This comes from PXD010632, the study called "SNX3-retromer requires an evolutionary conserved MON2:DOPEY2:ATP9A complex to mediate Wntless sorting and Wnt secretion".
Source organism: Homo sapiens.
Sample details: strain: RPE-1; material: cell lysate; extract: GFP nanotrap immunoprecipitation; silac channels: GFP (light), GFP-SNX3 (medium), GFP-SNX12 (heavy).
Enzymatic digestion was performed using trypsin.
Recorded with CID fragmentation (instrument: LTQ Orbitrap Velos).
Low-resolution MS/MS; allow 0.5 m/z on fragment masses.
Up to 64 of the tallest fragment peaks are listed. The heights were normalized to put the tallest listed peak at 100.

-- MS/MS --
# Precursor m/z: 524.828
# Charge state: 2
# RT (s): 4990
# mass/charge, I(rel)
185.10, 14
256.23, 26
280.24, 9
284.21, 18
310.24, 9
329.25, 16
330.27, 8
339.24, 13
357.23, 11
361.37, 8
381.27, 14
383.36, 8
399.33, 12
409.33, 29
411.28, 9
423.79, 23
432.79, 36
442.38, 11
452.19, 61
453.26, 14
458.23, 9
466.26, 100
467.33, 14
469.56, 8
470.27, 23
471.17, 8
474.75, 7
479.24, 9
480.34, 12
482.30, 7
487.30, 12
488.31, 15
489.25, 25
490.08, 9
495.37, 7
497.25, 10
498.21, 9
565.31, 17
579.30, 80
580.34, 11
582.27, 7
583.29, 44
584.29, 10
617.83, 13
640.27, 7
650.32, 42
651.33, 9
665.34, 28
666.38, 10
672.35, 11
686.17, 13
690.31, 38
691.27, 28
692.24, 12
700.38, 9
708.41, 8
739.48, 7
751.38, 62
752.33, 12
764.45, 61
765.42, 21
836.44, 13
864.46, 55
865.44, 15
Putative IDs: {"AIITALGVER[Label:13C(6)]": 0.99}
PTMs: a heavy SILAC label on R10 | Monoisotopic mass: 1047.6384 Da | Bond coverage: 8 of 9 | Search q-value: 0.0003 | Protein's organism: Homo sapiens | Observed mass: 1047.641 Da
Labelled peaks: 466.26 y4, 579.30 y5, 751.38 y7, 452.19 b5-H2O, 864.46 y8, 583.29 b6, 650.32 y6, 432.79 y8++, 409.33 y3, 489.25 y9++, 470.27 b5, 565.31 b6-H2O, 865.44 y8 13C, 185.10 b2, 467.33 y4 13C, 381.27 b4-H2O, 453.26 b5-H2O 13C, 399.33 b4, 752.33 y7 13C, 580.34 y5 13C, 584.29 b6 13C, 280.24 b3-H2O, 310.24 y2, 651.33 y6 13C, 471.17 b5 13C, 640.27 b7, 739.48 b8